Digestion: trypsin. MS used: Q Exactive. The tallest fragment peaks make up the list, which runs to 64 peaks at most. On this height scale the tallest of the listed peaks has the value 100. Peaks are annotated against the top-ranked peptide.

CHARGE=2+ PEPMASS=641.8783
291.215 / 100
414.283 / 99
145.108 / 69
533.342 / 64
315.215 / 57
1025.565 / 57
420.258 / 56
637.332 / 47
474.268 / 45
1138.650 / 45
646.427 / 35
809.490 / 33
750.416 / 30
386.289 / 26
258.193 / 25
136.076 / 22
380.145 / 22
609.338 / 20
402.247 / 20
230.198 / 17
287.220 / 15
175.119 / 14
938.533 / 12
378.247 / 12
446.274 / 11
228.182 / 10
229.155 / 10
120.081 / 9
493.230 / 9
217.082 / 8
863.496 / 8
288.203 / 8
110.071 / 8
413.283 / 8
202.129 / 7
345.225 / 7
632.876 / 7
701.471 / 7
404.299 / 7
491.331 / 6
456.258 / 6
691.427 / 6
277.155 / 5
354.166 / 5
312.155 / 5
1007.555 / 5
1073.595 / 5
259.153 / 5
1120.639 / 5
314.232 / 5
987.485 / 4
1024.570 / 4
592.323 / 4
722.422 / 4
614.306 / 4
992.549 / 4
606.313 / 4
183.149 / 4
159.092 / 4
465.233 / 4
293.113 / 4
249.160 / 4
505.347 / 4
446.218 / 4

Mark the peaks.
imm. Y (136.076) | cleaved tag (145.108) | internal SE (217.082) | a1 (230.198) | internal YL-CO (249.160) | b1 (258.193) | internal YL (277.155) | y1 (291.215) | internal EY (293.113) | b2 (345.225) | internal SEY (380.145) | y2-H2O (402.247) | y2 (420.258) | a3 (446.274) | b3-H2O (456.258) | b3 (474.268) | internal SEYL (493.230) | y3 (533.342) | a4 (609.338) | prec-H2O++ (632.876) | b4 (637.332) | y4 (646.427) | a5 (722.422) | b5 (750.416) | y5 (809.490) | b6 (863.496) | y6 (938.533) | b7 (992.549) | y7-H2O (1007.555) | y7 (1025.565)

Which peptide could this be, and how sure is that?
[iTRAQ4plex]-ISEYLLEK[iTRAQ4plex] 99%

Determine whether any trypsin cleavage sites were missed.
No, none.

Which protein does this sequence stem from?
Myosin-IIIa (Myo3a, Q8K3H5), residues 506 to 513 (shared; other genes: 1).

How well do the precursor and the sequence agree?
The calculated value is m/z 641.8785, and the resulting error is -0.3 ppm.

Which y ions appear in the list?
y1, y2, y3, y4, y5, y6 and y7.